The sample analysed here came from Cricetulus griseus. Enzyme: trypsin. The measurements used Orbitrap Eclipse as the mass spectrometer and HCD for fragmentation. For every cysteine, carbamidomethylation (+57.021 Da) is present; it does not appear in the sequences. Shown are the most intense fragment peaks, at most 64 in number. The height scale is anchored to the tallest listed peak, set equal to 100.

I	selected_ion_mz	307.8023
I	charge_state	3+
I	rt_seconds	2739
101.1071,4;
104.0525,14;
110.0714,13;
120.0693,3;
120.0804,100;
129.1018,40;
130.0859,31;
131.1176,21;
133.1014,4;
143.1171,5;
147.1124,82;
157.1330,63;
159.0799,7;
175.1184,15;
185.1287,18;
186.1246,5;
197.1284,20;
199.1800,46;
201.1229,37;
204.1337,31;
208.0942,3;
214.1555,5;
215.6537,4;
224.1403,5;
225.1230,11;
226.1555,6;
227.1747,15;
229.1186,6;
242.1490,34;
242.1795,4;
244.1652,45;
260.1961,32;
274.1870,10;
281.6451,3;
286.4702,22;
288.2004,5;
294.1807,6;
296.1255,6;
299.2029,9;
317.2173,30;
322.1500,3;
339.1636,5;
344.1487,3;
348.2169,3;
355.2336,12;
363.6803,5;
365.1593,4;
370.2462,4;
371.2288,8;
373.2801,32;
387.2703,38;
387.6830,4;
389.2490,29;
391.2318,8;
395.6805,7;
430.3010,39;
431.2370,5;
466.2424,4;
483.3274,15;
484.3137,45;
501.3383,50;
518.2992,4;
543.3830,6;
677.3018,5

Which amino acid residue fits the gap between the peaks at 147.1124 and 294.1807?
The gap comes to 147.0683. The residue that fits is phenylalanine (F), residue mass 147.0684.

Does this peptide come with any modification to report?
Yes, modified as follows: oxidation on M1.

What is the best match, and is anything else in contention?
M(+15.99)PDMHFK (confidence 95%)

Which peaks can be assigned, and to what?
mz,ion
147.1124,y1 +K
294.1807,y2 +F
431.2370,y3 +H
281.6451,y4²⁺ +M
677.3018,y5 +D
339.1636,y5²⁺
387.6830,y6²⁺ +P
129.1018,y1-H2O
130.0859,y1-NH3
296.1255,b3-CH4SO
286.4702,prec-CH4SO³⁺
101.1071,imm K
104.0525,imm M
110.0714,imm H
120.0804,imm F

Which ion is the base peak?
The ion observed at m/z 120.0804 is imm F. It represents the immonium ion of phenylalanine.

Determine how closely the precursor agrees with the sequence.
We calculate m/z 307.8034, so the error is -3.7 ppm.

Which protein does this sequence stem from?
Neuroblast differentiation-associated protein AHNAK isoform X20 (Ahnak, A0A9J7GVT0), residues 1185 to 1191; number of other genes with the same peptide: 1.